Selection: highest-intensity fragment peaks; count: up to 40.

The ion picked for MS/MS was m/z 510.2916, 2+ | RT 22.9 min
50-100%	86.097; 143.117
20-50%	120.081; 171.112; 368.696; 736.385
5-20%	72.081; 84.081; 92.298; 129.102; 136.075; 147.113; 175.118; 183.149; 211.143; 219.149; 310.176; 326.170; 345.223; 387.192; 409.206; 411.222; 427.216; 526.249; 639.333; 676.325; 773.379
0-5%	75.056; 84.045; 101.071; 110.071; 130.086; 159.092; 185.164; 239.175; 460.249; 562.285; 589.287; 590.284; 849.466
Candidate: GILPIDTYK (confidence 99%)
PTMs: none; Chemical formula: C48H78N10O14; Calculated mass: 1018.5699 Da; Precursor mass error: -1.2 ppm; Share of listed intensity explained: 74%; Cleavages seen: 7 of 8; Precursor neutral mass: 1018.569 Da
Annotation: K-NH3 immonium at 84.08, L/I immonium at 86.10, y1-H2O at 129.10, y1-NH3 at 130.09, Y immonium at 136.08, a2 at 143.12, y1 at 147.11, b2 at 171.11, LP-CO internal at 183.15, LP internal at 211.14, y2 at 310.18, PID internal at 326.17, y6++ at 368.70, y3 at 411.22, PIDT internal at 427.22, y4 at 526.25, PIDTY internal at 590.28, y5 at 639.33, y6 at 736.39, y7 at 849.47

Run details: The enzyme used for digestion was trypsin. MS2 fragmentation method: HCD.